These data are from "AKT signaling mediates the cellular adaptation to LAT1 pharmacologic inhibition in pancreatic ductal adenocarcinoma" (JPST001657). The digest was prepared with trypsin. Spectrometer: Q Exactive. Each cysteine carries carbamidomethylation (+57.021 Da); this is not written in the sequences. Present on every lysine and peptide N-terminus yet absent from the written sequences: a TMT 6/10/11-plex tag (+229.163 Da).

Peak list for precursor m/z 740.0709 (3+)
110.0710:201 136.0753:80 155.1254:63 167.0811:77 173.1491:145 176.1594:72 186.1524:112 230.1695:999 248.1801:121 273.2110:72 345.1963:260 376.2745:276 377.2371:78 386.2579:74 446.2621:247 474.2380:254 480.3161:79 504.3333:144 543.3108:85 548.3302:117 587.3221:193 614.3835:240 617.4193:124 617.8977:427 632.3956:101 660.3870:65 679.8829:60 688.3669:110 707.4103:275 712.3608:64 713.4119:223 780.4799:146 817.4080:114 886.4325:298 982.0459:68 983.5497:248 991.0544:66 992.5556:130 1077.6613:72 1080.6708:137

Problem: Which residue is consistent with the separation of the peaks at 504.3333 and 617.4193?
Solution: Observed difference: 113.0860. Matching residue: leucine or isoleucine (L/I). Residue mass: 113.0841.

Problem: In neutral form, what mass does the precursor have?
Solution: Applying (m/z − 1.00728) × 3 yields 2217.191 Da.

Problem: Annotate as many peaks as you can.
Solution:
376.2745,y1
504.3333,y2
617.4193,y3
780.4799,y4
617.8977,y6 2+
345.1963,b1
474.2380,b2
587.3221,b3
688.3669,b4
817.4080,b5
886.4325,b6-H3PO4
707.4103,precursor-H3PO4 3+
136.0753,imm Y
230.1695,intact tag

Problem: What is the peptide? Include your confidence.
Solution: DELTES[Phospho]PKYIQK (99%)

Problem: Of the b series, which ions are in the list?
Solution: b1, b2, b3, b4 and b5.

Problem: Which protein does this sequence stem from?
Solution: SERPINE1 mRNA-binding protein 1 (SERBP1, Q8NC51), residues 229 to 240.

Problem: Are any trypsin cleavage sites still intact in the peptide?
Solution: Count: 1. Location: after K8.

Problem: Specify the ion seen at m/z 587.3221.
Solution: That peak, m/z 587.3221, is b3: the first 3 residues (DEL), charge 1+.